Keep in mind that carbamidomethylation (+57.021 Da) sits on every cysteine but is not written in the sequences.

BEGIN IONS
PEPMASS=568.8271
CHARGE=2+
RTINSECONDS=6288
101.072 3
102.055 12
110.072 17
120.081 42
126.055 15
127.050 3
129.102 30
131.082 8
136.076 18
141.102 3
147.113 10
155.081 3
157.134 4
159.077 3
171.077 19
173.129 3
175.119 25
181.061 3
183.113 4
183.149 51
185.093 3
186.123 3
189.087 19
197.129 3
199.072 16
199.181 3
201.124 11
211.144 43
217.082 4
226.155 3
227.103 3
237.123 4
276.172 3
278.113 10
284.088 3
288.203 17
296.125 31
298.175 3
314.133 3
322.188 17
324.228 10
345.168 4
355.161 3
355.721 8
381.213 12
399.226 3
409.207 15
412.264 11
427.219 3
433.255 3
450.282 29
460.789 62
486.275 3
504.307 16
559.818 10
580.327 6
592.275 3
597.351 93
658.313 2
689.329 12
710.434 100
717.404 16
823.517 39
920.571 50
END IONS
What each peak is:
y1 175.119
y2 322.188
y3 450.282
y4 597.351
y5 710.434
y5^2+ 355.721
y6 823.517
y6^2+ 412.264
y7 920.571
y7^2+ 460.789
y8^2+ 504.307
b2 217.082
b3 314.133
b4 427.219
y3-NH3 433.255
y4-NH3 580.327
b2-H2O 199.072
b3-H2O 296.125
b4-H2O 409.207
a1 102.055
a2 189.087
a4 399.226
p-H2O^2+ 559.818
PL-CO internal 183.149
SP internal 185.093
PL internal 211.144
FK internal 276.172
SPL internal 298.175
PLL internal 324.228
imm. F 120.081
Interpretation: ESPLLFKFR [near certain]
Error: +0.6 ppm
Matched intensity: 74%
Bond coverage: 8 of 8
Precursor neutral mass: 1135.640 Da
Residues whose order the peaks leave open: none

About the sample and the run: The sample derives from Homo sapiens. Conditions of this sample: material: peripheral blood mononuclear cells; treatment: inflammatory stimulation plus dexamethasone; extract: cytoplasmic proteins. The peptides come from proteins digested with trypsin. Dissociation method: HCD.